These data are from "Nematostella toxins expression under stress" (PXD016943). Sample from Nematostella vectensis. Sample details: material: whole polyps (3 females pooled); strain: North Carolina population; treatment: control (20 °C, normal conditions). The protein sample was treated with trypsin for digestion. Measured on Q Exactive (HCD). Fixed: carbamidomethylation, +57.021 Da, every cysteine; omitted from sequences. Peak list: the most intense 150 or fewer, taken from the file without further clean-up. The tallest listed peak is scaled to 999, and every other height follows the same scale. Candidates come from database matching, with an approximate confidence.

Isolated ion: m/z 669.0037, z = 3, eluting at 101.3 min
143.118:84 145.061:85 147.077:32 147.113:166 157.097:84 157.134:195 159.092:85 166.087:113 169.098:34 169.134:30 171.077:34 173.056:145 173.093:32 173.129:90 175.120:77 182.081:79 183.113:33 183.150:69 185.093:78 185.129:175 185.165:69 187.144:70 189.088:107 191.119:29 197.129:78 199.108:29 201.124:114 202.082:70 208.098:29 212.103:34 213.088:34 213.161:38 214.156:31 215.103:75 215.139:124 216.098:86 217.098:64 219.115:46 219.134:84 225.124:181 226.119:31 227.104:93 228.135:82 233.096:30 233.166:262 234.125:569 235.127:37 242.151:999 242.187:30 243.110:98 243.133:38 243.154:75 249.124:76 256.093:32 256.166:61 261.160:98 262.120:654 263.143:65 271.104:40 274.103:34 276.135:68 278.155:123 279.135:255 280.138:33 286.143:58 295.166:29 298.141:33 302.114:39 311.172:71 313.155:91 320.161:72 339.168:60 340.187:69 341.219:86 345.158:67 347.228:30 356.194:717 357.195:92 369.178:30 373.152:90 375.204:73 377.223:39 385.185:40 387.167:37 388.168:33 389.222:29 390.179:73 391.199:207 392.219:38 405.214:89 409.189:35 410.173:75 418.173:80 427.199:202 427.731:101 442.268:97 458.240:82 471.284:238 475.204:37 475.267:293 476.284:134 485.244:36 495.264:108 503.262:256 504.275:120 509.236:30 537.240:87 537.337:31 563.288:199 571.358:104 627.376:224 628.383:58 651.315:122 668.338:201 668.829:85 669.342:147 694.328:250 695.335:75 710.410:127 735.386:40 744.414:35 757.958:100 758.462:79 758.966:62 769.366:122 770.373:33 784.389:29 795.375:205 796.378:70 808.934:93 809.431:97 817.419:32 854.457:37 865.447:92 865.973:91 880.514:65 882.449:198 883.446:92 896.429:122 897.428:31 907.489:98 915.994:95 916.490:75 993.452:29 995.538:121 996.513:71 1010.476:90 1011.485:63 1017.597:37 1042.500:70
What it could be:
1. LFNQHELLNTTMGEVMK | 0.99
Intensity explained: 20%
Protein: Enoyl reductase (ER) domain-containing protein (NEMVEDRAFT_v1g86996, A7RMP3)
Protein positions: 327-343
Species: Nematostella vectensis
Measured neutral mass: 2003.989 Da
Order not shown by the fragments: L1-F2, H5-E6, G13-E14
Peak assignments: 147.113 y1; 278.155 y2; 377.223 y3; 563.288 y5; 694.328 y6; 795.375 y7; 896.429 y8; 1010.476 y9; 261.160 b2; 375.204 b3; 503.262 b4; 769.366 b6; 385.185 b6(2+); 882.449 b7; 995.538 b8; 233.166 a2; 475.267 a4; 854.457 a7; 695.335 y6+i; 770.373 b6+i; 796.378 y7+i; 883.446 b7+i; 897.428 y8+i; 1011.485 y9+i